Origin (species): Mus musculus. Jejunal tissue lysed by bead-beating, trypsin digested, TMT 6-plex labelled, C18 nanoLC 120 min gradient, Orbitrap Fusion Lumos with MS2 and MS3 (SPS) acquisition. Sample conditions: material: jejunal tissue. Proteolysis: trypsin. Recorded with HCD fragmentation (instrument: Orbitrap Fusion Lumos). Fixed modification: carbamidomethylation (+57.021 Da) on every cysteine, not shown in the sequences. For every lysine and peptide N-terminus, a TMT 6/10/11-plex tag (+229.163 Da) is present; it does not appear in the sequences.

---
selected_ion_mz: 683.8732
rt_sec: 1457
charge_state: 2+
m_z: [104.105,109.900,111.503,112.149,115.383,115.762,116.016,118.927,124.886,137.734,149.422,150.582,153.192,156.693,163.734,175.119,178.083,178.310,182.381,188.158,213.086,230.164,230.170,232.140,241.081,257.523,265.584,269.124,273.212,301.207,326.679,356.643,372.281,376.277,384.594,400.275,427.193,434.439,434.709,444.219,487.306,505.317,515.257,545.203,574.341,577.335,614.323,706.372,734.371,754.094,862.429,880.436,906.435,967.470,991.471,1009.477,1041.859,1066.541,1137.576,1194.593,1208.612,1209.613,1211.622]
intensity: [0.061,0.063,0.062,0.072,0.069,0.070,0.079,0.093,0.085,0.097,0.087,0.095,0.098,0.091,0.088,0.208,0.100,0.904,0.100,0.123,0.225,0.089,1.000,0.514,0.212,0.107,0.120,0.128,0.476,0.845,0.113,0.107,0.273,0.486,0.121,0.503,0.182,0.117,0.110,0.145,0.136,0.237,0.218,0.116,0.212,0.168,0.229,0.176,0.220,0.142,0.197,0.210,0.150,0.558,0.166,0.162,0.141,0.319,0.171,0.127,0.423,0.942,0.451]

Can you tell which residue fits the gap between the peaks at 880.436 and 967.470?
Between the peaks lies a gap of 87.034, matching serine (S), for which the residue mass is 87.032.

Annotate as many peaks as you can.
- 376.277: y1
- 505.317: y2
- 880.436: y5
- 967.470: y6
- 1066.541: y7
- 301.207: b1
- 400.275: b2
- 487.306: b3
- 574.341: b4
- 734.371: b5
- 862.429: b6
- 991.471: b7
- 273.212: a1
- 372.281: a2
- 706.372: a5
- 230.170: cleaved tag

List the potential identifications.
AVSSCQEK
Estimated confidence: very high